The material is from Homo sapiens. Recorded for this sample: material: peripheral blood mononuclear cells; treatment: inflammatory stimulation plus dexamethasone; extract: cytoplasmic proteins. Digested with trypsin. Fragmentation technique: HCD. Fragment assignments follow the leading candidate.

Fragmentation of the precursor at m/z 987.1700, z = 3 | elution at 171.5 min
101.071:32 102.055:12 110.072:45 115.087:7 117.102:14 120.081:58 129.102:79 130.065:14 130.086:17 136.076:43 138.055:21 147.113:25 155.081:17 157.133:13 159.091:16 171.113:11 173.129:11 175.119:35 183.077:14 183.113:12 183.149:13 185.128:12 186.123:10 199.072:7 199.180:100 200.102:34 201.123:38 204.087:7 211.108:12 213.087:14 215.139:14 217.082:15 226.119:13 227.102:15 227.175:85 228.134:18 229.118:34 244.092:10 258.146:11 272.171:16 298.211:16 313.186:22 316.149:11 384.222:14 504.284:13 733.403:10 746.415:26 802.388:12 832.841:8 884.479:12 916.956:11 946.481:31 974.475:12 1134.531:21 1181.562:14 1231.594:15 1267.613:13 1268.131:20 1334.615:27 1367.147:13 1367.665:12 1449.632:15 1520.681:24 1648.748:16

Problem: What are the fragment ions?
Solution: 147.113 (y1), 504.284 (y4), 746.415 (y6), 1134.531 (y10), 1334.615 (y12), 1449.632 (y13), 1520.681 (y14), 1648.748 (y15), 916.956 (y17++), 974.475 (y18++), 1181.562 (y22++), 1267.613 (y24++), 1367.147 (y26++), 227.175 (b2), 298.211 (b3), 129.102 (y1-H2O), 130.086 (y1-NH3), 199.180 (a2), 313.186 (int. LAQ), 316.149 (int. SDL), 384.222 (int. LAQA), 101.071 (Imm-Q), 102.055 (Imm-E)

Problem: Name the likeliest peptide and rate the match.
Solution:
1. ILAQATSDLVN(deam)AIKADAEGESDLENSRK - 98%

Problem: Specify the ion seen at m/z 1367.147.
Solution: The m/z 1367.147 peak is y26++, meaning the last 26 residues (AQATSDLVNAIKADAEGESDLENSRK), charge 2+.

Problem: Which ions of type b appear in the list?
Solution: b2 and b3.

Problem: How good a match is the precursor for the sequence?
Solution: The theoretical m/z is 987.1667, which gives an error of +3.4 ppm.

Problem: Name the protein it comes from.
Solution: Talin-1 (TLN1, Q9Y490), residues 828 to 855.